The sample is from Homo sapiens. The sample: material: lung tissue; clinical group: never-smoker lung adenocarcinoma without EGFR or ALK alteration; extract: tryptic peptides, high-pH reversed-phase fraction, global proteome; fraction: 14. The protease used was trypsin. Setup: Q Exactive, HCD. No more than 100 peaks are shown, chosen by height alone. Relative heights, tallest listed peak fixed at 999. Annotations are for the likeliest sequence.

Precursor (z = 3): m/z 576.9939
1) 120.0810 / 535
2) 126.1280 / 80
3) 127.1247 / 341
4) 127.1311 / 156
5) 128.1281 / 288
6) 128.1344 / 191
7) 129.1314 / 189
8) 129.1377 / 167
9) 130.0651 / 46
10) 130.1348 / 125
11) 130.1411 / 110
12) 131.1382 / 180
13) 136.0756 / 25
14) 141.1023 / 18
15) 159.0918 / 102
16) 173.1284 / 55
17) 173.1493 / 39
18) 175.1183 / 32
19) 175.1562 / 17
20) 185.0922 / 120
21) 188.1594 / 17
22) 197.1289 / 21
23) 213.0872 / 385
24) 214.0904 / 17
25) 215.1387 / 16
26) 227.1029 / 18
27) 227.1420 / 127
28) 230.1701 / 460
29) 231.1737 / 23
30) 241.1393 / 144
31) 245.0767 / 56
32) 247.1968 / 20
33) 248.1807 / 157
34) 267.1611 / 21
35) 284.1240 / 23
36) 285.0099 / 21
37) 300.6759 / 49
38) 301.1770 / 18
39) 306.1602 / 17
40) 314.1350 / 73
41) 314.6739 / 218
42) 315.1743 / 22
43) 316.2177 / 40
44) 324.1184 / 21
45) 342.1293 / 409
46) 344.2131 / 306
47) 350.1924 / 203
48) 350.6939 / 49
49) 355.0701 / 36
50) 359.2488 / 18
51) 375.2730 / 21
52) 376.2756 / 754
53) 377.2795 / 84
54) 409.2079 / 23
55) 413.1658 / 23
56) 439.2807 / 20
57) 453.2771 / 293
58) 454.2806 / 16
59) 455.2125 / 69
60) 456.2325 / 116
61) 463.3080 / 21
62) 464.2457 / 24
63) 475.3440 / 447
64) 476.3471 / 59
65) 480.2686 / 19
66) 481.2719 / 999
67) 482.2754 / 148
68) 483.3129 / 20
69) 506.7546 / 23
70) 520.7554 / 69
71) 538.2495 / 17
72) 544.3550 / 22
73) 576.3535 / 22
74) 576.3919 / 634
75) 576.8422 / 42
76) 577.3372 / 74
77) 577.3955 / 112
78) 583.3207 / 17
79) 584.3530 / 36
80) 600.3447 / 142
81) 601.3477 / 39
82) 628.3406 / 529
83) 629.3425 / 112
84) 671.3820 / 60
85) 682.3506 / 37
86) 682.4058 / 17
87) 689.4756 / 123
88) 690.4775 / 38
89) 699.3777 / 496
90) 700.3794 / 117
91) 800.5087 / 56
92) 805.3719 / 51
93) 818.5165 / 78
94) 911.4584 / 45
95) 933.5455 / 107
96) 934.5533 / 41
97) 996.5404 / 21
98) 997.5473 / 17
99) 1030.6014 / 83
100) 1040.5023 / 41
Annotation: y(1) +K[TMT6plex] 376.2756, y(2) +V 475.3440, y(4) +LT 689.4756, y(5) +E 818.5165, y(6) +D 933.5455, y(7) +P 1030.6014, b(1) +[TMT6plex]-N 344.2131, b(2) +H 481.2719, b(2)++ 241.1393, b(3) +F 628.3406, b(3)++ 314.6739, b(4) +A 699.3777, b(4)++ 350.1924, b(6) +PD 911.4584, b(6)++ 456.2325, b(7) +E 1040.5023, b(7)++ 520.7554, y(1)-NH3 359.2488, y(5)-H2O 800.5087, b(2)-NH3 464.2457, b(3)-NH3++ 306.1602, b(4)-NH3 682.3506, a(1) 316.2177, a(2) 453.2771, a(3) 600.3447, a(4) 671.3820, internal PD-CO 185.0922, internal LT-H2O 197.1289, internal PD 213.0872, internal LT 215.1387, internal DE 245.0767, internal APD 284.1240, internal PDE-H2O 324.1184, internal PDE 342.1293, internal APDE 413.1658, internal PDEL 455.2125, immonium F 120.0810, tag ion 230.1701, tag reporter 126.1280, tag reporter 127.1247, tag reporter 127.1311, tag reporter 128.1281, tag reporter 128.1344, tag reporter 129.1314, tag reporter 129.1377, tag reporter 130.1348, tag reporter 130.1411, tag reporter 131.1382, internal PD isotope 214.0904, tag ion isotope 231.1737, b(3)++ isotope 315.1743, b(4)++ isotope 350.6939, y(1) isotope 377.2795, a(2) isotope 454.2806, y(2) isotope 476.3471, b(2) isotope 482.2754, a(3) isotope 601.3477, b(3) isotope 629.3425, y(4) isotope 690.4775, b(4) isotope 700.3794, y(6) isotope 934.5533
Interpretation: [TMT6plex]-NHFAPDELTVK[TMT6plex]
Reliability: high
Other possibilities: n/a
Modifications: a TMT 6/10/11-plex tag on the N-terminus and a TMT 6/10/11-plex tag on K11
Elemental formula: C73[13C]8H127N17[15N]2O22
Theoretical neutral mass: 1727.9612 Da
Cleavages seen: 9 of 10
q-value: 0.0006
Measured neutral mass: 1727.960 Da
Stretches of unproven order: L8-T9